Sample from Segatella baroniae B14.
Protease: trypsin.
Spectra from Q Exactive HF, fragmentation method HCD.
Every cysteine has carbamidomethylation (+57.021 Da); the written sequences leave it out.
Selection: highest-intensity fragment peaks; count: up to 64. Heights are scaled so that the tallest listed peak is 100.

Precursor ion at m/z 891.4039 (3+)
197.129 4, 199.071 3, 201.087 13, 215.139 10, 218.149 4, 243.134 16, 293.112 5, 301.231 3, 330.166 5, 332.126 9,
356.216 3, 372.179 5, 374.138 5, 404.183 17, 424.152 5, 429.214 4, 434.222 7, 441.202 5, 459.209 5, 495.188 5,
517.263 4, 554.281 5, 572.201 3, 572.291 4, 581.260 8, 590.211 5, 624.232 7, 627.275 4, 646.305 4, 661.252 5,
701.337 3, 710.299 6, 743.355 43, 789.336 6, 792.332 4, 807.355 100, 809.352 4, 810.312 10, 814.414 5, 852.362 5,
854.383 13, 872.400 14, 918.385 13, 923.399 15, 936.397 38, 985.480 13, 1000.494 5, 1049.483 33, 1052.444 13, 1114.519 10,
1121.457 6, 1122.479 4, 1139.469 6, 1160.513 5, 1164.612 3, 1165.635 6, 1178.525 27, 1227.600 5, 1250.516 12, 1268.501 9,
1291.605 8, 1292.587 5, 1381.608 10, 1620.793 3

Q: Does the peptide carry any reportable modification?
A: Yes. To be listed: oxidation on M18.

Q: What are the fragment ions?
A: 201.09 -> b2, 215.14 -> LE-CO internal, 218.15 -> y2, 243.13 -> LE internal, 293.11 -> YE internal, 330.17 -> y3-NH3, 332.13 -> b3, 356.22 -> ELL internal, 372.18 -> y7-CH4SO^2+, 374.14 -> PEM[+15.9949] internal, 404.18 -> y7^2+, 424.15 -> EMY internal, 429.21 -> EWL internal, 434.22 -> y4, 459.21 -> LESE internal, 495.19 -> b4, 517.26 -> y5-CH4SO, 581.26 -> y5, 590.21 -> PEM[+15.9949]SE internal, 624.23 -> b5, 646.31 -> y11^2+, 661.25 -> PEM[+15.9949]SEA internal, 710.30 -> y6, 743.36 -> y7-CH4SO, 789.34 -> y7-H2O, 807.36 -> y7, 810.31 -> b6, 872.40 -> y8-CH4SO, 918.39 -> y8-H2O, 923.40 -> b7, 936.40 -> y8, 985.48 -> y9-CH4SO, 1049.48 -> y9, 1052.44 -> b8, 1114.52 -> y10-CH4SO, 1121.46 -> b9-H2O, 1139.47 -> b9, 1160.51 -> y10-H2O, 1178.53 -> y10, 1250.52 -> b10-H2O, 1268.50 -> b10, 1291.61 -> y11, 1292.59 -> y21-NH3^2+, 1381.61 -> b11, 1620.79 -> y14

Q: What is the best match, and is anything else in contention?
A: AEMYEWLESELLEIEPEM[+15.9949]SEAK (99%)

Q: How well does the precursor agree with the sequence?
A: m/z calculated: 891.4046. Resulting error: -0.8 ppm.